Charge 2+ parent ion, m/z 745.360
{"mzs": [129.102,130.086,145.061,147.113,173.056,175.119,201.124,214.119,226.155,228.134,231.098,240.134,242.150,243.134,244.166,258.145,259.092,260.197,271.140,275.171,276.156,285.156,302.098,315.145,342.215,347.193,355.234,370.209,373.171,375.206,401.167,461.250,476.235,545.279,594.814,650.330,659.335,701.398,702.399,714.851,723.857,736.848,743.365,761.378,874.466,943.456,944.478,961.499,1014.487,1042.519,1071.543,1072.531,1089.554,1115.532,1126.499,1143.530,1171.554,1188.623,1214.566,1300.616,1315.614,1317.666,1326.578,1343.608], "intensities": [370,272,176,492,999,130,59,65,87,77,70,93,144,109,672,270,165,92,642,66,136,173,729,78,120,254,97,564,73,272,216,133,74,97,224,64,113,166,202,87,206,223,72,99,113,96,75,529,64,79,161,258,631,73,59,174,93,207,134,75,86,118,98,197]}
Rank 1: [Carbamyl]-EEVQSLREEAEK [confident, 99%]
Molecular formula: C60H100N18O26
Matched intensity: 65%
Cleavages seen: 10 of 11
Protein match: Nuclear mitotic apparatus protein 1 (NUMA1, Q14980)
Precursor neutral mass: 1488.705 Da
Peaks accounted for:
m/z 129.102: y1-H2O
m/z 130.086: y1-NH3
m/z 145.061: a1
m/z 147.113: y1
m/z 173.056: b1
m/z 201.124: SL internal
m/z 228.134: VQ internal
m/z 231.098: EE-CO internal
m/z 258.145: y2-H2O
m/z 259.092: EE internal
m/z 276.156: y2
m/z 302.098: b2
m/z 347.193: y3
m/z 373.171: a3
m/z 401.167: b3
m/z 476.235: y4
m/z 545.279: y9++
m/z 594.814: y10++
m/z 650.330: y11-H2O++
m/z 659.335: y11++
m/z 736.848: precursor-NH3++
m/z 743.365: y6-H2O
m/z 761.378: y6
m/z 874.466: y7
m/z 944.478: y8-NH3
m/z 961.499: y8
m/z 1014.487: b8
m/z 1071.543: y9-H2O
m/z 1072.531: y9-NH3
m/z 1089.554: y9
m/z 1115.532: a9
m/z 1126.499: b9-NH3
m/z 1143.530: b9
m/z 1188.623: y10
m/z 1214.566: b10
m/z 1315.614: a11
m/z 1317.666: y11
m/z 1326.578: b11-NH3
m/z 1343.608: b11

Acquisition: Organism: Homo sapiens. The sample: clinical group: histologically normal; time: adult; material: CD4+ T cells; extract: basic reversed-phase peptide fractionation; method: basic reversed-phase fractionation, LTQ Orbitrap Elite; fraction: 02. Peptides were produced with trypsin as the protease. Peptides were fragmented with HCD.